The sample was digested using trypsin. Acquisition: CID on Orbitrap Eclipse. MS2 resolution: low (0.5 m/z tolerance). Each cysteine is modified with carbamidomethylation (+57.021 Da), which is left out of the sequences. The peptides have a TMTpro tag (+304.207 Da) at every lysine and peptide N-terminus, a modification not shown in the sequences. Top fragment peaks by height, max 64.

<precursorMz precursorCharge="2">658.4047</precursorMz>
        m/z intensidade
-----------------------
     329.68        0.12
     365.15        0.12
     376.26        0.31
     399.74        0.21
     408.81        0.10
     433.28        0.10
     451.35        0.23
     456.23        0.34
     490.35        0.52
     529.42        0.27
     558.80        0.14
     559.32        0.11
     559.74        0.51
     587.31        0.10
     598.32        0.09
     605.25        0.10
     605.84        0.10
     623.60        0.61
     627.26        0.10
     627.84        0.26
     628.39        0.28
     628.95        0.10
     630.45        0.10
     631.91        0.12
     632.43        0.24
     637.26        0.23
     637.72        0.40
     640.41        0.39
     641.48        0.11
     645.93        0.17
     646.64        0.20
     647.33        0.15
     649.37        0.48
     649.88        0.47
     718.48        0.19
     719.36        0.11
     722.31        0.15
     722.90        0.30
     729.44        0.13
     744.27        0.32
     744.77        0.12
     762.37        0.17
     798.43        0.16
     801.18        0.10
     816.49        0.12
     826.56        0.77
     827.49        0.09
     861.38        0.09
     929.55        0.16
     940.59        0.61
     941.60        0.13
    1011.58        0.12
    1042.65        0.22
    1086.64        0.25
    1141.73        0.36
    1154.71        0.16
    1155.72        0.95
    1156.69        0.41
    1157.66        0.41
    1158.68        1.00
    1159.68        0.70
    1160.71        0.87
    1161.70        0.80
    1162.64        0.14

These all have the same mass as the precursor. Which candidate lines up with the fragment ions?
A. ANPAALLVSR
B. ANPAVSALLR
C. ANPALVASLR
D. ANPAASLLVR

Candidate D.

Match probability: 0.99
Labelled peaks:
mz,ion
826.56,y(8)
940.59,y(9)
376.26,b(1)
490.35,b(2)
816.49,b(6)
929.55,b(7)
1042.65,b(8)
1141.73,b(9)
640.41,b(4)-H2O
798.43,b(6)-H2O
559.32,a(3)
630.45,a(4)
587.31,b(3) or y(5)
729.44,y(7) or b(5)
649.37,p-H2O++
827.49,y(8) M+1
941.60,y(9) M+1